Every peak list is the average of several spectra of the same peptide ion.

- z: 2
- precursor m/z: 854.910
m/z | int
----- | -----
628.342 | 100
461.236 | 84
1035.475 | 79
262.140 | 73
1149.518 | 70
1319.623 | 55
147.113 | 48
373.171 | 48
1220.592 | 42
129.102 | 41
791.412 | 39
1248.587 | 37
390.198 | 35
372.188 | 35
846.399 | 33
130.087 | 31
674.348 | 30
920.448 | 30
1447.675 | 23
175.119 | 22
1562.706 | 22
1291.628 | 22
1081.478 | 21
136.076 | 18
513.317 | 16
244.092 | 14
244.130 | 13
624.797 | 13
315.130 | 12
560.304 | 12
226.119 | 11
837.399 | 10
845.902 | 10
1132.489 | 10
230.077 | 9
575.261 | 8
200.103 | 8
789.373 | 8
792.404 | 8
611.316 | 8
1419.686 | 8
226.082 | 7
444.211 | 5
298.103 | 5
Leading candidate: RLTAADYEDNVAQDK (0.99)
Modified residues: none | Theoretical neutral mass: 1707.8064 Da | Share of listed intensity explained: 95% | Protein: 2-methylcitrate dehydratase (prpD, P77243) | Position in protein: 360-374 | Organism: Escherichia coli
Identified fragments:
y1-18 129.10
y1-17 130.09
Imm-Y 136.08
y1 147.11
internal-AQ 200.10
internal-DN 230.08
internal-QD 244.09
y2-18 244.13
y2 262.14
internal-AQD 315.13
y3-18 372.19
y3-17 373.17
y3 390.20
y4-17 444.21
y4 461.24
b5 513.32
y5 560.30
b10(2+) 575.26
b6-17 611.32
b11(2+) 624.80
b6 628.34
y6 674.35
y7 789.37
b7 791.41
b7 13C 792.40
p-18(2+) 845.90
p-17(2+) 846.40
b8 920.45
b9 1035.48
y9 1081.48
b10-17 1132.49
b10 1149.52
a11 1220.59
b11 1248.59
a12 1291.63
b12 1319.62
a13 1419.69
b13 1447.68
b14 1562.71

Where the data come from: Sample: Escherichia coli. Peptide fragmentation: HCD.